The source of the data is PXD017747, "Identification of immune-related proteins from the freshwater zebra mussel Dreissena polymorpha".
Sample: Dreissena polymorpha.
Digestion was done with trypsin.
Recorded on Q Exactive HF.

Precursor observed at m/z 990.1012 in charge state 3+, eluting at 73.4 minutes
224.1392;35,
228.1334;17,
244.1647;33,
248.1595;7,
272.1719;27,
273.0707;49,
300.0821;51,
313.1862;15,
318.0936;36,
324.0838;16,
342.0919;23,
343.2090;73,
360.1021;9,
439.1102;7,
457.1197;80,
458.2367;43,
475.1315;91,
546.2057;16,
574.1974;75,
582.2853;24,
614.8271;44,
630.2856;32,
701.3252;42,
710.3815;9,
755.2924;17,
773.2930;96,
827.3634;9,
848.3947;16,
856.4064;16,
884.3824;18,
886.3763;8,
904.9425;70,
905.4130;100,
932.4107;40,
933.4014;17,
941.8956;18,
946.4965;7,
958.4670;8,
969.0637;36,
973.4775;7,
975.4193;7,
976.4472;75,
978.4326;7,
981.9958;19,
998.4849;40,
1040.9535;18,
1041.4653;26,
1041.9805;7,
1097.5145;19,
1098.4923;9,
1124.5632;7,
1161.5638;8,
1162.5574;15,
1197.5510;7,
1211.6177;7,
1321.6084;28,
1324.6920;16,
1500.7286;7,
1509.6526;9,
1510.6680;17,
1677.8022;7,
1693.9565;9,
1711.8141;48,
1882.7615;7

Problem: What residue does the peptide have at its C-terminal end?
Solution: R (arginine).

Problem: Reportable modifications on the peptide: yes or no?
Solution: Yes, the following: carbamidomethylation on C1, carbamidomethylation on C17 and carbamidomethylation on K18.

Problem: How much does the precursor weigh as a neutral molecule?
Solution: 2967.282 Da, found by subtracting 1.00728 from the m/z and multiplying the difference by 3.

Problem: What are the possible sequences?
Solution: C[Carbamidomethyl]DEDVAALVIDNGSGMC[Carbamidomethyl]K[Carbamidomethyl]AGFAGDDAPR (confidence 90%)

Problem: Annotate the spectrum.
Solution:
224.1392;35 n/a,
228.1334;17 n/a,
244.1647;33 n/a,
248.1595;7 n/a,
272.1719;27 y2,
273.0707;49 n/a,
300.0821;51 n/a,
313.1862;15 n/a,
318.0936;36 n/a,
324.0838;16 n/a,
342.0919;23 internal-DED-H2O,
343.2090;73 y3,
360.1021;9 internal-DED,
439.1102;7 n/a,
457.1197;80 n/a,
458.2367;43 y4,
475.1315;91 n/a,
546.2057;16 n/a,
574.1974;75 n/a,
582.2853;24 n/a,
614.8271;44 n/a,
630.2856;32 y6,
701.3252;42 y7,
710.3815;9 n/a,
755.2924;17 n/a,
773.2930;96 n/a,
827.3634;9 y16²⁺,
848.3947;16 y8,
856.4064;16 n/a,
884.3824;18 y17²⁺,
886.3763;8 n/a,
904.9425;70 n/a,
905.4130;100 y9,
932.4107;40 n/a,
933.4014;17 n/a,
941.8956;18 y18²⁺,
946.4965;7 n/a,
958.4670;8 n/a,
969.0637;36 n/a,
973.4775;7 n/a,
975.4193;7 n/a,
976.4472;75 y10,
978.4326;7 n/a,
981.9958;19 n/a,
998.4849;40 n/a,
1040.9535;18 n/a,
1041.4653;26 n/a,
1041.9805;7 n/a,
1097.5145;19 n/a,
1098.4923;9 n/a,
1124.5632;7 n/a,
1161.5638;8 y11,
1162.5574;15 n/a,
1197.5510;7 n/a,
1211.6177;7 n/a,
1321.6084;28 y12,
1324.6920;16 n/a,
1500.7286;7 n/a,
1509.6526;9 y14,
1510.6680;17 n/a,
1677.8022;7 n/a,
1693.9565;9 n/a,
1711.8141;48 n/a,
1882.7615;7 y18

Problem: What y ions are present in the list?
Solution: y2, y3, y4, y6, y7, y8, y9, y10, y11, y12, y14, y16, y17 and y18.

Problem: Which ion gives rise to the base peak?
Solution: You are looking at y9 at m/z 905.4130, which corresponds to the last 9 residues (GFAGDDAPR), charge 1+.